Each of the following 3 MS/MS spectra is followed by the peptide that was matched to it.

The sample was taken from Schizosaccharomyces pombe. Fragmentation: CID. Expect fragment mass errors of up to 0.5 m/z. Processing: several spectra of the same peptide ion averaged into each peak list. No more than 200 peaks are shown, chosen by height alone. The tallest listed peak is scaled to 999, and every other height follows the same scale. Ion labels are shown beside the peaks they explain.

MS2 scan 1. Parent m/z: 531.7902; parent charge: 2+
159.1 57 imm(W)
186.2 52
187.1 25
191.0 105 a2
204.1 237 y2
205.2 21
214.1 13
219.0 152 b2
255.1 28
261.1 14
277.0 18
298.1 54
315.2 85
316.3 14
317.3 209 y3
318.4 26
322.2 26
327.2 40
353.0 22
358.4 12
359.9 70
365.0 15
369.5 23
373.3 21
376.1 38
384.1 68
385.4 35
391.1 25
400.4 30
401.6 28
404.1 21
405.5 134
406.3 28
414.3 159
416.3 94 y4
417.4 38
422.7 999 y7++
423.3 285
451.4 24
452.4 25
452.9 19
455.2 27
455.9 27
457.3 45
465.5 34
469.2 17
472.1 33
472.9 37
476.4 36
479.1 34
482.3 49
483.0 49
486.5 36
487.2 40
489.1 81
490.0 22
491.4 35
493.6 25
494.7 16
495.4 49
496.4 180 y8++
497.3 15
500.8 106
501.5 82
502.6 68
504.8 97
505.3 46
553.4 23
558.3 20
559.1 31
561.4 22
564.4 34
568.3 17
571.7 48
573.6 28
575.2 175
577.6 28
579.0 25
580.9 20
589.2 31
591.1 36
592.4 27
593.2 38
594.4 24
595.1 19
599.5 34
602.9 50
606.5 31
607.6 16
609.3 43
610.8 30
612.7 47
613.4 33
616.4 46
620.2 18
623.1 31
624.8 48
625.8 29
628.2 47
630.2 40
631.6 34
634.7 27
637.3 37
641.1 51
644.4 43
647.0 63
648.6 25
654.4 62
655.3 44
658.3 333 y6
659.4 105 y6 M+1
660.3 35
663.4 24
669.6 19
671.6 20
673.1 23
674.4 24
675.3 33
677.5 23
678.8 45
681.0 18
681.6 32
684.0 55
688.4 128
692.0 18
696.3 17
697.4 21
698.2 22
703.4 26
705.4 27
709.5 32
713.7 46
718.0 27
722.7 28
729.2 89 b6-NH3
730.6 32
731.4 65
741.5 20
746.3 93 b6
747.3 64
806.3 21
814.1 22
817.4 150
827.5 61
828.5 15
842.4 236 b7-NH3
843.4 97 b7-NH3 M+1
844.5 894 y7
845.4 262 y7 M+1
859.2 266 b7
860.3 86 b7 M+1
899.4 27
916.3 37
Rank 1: AFWQNVLGK [99%]
Mods: none | Organism: Schizosaccharomyces pombe

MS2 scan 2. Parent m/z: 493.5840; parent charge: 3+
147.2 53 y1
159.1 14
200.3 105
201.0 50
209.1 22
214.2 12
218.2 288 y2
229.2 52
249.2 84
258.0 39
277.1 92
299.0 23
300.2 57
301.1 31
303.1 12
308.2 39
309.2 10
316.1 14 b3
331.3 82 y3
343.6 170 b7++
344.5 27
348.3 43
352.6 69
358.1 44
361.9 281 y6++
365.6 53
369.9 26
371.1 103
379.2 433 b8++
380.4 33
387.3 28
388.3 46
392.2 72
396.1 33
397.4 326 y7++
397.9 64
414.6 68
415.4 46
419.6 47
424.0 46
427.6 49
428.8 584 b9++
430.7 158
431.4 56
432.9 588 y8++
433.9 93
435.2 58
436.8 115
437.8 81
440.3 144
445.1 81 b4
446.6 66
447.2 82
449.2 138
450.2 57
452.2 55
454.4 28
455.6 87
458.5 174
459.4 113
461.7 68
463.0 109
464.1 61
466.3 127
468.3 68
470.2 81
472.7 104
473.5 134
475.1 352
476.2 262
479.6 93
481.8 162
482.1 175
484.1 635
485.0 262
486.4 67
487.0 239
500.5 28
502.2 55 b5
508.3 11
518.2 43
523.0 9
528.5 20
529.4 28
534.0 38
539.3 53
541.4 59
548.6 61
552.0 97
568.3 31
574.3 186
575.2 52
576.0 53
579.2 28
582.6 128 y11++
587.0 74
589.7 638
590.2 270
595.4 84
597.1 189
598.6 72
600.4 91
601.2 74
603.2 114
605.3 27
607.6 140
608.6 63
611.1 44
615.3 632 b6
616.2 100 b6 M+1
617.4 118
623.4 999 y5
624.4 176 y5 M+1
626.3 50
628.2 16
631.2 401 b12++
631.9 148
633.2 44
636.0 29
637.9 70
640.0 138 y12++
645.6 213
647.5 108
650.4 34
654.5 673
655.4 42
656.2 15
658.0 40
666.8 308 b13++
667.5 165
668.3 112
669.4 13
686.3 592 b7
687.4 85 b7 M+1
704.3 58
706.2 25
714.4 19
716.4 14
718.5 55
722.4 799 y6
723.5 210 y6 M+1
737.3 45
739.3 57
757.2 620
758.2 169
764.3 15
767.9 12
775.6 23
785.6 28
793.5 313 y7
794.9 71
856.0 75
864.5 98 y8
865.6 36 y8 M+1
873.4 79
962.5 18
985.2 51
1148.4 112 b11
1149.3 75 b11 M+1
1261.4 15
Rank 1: AEDEGIAAVEYIAK [99%]
Mods: none | Organism: Schizosaccharomyces pombe

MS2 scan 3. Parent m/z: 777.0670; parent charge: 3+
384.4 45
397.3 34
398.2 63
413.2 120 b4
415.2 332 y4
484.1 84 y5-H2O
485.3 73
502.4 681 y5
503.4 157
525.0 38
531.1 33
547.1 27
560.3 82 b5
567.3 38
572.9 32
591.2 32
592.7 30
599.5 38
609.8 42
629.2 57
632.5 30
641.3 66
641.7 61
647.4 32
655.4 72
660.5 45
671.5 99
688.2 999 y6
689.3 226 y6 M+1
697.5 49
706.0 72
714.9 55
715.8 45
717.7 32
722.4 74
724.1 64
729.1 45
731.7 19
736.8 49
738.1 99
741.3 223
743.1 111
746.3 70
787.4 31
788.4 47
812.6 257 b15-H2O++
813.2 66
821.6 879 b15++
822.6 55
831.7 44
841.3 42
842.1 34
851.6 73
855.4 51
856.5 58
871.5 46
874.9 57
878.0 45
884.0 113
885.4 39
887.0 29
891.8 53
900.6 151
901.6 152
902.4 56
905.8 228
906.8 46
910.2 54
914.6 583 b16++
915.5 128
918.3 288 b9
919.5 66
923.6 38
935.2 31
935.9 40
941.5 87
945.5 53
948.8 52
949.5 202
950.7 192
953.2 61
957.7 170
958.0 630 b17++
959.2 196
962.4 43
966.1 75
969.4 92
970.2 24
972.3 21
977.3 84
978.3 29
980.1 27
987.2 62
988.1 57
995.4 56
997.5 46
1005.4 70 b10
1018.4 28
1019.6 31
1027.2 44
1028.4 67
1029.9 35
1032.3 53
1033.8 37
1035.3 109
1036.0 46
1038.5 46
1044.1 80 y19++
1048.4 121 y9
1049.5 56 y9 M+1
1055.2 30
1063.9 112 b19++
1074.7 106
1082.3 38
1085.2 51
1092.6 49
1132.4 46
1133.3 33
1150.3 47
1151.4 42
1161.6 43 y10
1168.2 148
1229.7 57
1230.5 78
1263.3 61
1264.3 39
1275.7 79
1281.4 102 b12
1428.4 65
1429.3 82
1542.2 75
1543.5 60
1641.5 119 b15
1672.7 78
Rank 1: IEGIFSGTLSYIFNVWSPNGK [99%]
Mods: none | Organism: Schizosaccharomyces pombe